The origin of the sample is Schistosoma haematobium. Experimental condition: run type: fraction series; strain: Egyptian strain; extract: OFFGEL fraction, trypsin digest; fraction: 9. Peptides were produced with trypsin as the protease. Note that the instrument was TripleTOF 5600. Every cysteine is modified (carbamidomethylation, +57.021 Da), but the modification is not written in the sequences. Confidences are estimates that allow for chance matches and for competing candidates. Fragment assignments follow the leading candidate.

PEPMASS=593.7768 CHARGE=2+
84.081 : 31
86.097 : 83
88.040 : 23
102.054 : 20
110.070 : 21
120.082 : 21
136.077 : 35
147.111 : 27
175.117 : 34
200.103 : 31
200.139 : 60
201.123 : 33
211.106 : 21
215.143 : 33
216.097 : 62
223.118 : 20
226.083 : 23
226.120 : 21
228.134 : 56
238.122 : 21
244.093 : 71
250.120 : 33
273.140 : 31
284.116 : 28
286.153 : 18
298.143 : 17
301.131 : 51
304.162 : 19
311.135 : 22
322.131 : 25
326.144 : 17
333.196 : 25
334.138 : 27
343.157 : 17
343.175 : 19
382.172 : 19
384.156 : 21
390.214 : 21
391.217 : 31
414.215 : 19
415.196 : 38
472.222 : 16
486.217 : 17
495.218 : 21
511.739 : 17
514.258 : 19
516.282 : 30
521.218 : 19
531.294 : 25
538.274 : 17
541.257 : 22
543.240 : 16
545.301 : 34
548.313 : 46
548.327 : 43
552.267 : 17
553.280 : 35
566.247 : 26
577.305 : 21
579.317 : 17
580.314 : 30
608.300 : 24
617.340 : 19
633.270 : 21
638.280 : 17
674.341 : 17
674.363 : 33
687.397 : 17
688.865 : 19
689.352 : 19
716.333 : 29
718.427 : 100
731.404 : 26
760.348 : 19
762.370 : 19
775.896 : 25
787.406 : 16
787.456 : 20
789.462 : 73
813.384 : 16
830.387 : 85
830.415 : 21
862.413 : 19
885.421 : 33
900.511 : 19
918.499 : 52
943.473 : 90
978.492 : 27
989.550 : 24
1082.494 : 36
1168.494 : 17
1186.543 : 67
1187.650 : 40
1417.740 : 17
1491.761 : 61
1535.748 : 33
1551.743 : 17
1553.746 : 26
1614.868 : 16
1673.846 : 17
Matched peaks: [(147.111, "y(1)"), (333.196, "y(2)"), (390.214, "y(3)"), (553.280, "y(4)"), (716.333, "y(5)"), (830.387, "y(6)"), (943.473, "y(7)"), (244.093, "b(2)"), (226.083, "b(2)-H2O"), (216.097, "a(2)"), (84.081, "Imm-K-NH3"), (86.097, "Imm-L/I"), (102.054, "Imm-E"), (136.077, "Imm-Y")]
Sequence: NEINYYGWK
Confidence: 99%
Precursor error: -5.4 ppm | Explained intensity: 21% | Precursor neutral mass: 1185.539 Da | Stretches of unproven order: N1-E2